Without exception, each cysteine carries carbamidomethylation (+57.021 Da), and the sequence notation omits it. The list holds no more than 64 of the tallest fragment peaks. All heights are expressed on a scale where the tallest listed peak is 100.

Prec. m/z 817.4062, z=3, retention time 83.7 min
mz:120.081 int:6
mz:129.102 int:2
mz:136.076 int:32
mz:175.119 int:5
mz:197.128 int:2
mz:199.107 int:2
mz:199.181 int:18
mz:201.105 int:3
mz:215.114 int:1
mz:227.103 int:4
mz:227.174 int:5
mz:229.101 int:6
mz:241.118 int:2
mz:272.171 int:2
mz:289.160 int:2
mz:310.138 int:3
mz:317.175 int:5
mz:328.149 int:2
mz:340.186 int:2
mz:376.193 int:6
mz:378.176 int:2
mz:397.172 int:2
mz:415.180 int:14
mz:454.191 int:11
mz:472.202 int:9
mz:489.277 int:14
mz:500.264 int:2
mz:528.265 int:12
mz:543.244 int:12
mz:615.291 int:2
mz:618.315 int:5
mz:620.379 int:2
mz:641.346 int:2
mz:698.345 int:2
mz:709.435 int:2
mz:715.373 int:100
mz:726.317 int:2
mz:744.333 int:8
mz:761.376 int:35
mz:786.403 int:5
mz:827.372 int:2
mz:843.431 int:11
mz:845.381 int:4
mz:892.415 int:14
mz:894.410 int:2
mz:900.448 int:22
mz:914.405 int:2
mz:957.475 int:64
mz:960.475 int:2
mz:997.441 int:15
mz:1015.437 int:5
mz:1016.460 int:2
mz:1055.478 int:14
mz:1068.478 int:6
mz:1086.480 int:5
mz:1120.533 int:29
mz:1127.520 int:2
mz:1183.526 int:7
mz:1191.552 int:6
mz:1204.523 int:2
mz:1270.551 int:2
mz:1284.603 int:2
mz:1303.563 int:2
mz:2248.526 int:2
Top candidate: IIPMWLSETSTAYGGGAPELSNR [high, 99%]
Intensity explained: 69% | Organism: Apis mellifera
Annotation:
y1 175.12
y2 289.16
y3 376.19
y4 489.28
y5 618.32
y6 715.37
y7 786.40
y8 843.43
y9 900.45
y10 957.48
y11 1120.53
y12 1191.55
b2 227.17
b5 641.35
y6-17 698.35
y20-17^2 1055.48
a2 199.18
int. PE-28 199.11
int. PM-28 201.11
int. PE 227.10
int. PM 229.10
int. PEL 340.19
int. PMW 415.18
int. IPMW 528.27
int. PMWLS 615.29
int. PMWLSE 744.33
imm(Y) 136.08

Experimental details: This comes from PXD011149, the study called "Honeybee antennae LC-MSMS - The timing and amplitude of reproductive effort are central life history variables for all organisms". The sample was prepared from Apis mellifera. The proteins were cleaved with trypsin. The data come from Q Exactive.